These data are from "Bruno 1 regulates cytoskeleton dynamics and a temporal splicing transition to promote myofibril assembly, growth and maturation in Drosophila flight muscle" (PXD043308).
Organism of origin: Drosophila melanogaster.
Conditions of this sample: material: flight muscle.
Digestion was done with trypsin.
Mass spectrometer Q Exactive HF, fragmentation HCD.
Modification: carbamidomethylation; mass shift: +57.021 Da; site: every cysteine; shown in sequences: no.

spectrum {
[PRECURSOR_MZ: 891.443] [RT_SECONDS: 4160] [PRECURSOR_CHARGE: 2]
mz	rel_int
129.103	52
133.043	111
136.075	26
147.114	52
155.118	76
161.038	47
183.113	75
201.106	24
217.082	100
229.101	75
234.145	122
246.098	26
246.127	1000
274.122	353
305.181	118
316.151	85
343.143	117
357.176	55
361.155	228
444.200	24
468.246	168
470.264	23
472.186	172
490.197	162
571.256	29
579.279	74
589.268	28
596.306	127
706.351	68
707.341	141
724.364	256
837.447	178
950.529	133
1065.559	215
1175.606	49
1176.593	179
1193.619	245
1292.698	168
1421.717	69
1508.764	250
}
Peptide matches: {"CLSEVQDLIQQYASK": "99%"}
Modifications: only the fixed ones
Calculated mass: 1780.8666 Da
Cleavages seen: 13 of 14
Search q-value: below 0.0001
Ion assignments: y1-H2O = 129.10, a1 = 133.04, imm(Y) = 136.08, y1 = 147.11, internal SE = 217.08, y2 = 234.15, a2 = 246.13, b2 = 274.12, y3 = 305.18, internal SEV = 316.15, b3-H2O = 343.14, internal EVQ = 357.18, b3 = 361.16, y4 = 468.25, internal QDLI = 470.26, b4-H2O = 472.19, b4 = 490.20, b5-H2O = 571.26, y5-NH3 = 579.28, b5 = 589.27, y5 = 596.31, y6-H2O = 706.35, y6-NH3 = 707.34, y6 = 724.36, y7 = 837.45, y8 = 950.53, y9 = 1065.56, y10-H2O = 1175.61, y10-NH3 = 1176.59, y10 = 1193.62, y11 = 1292.70, y12 = 1421.72, y13 = 1508.76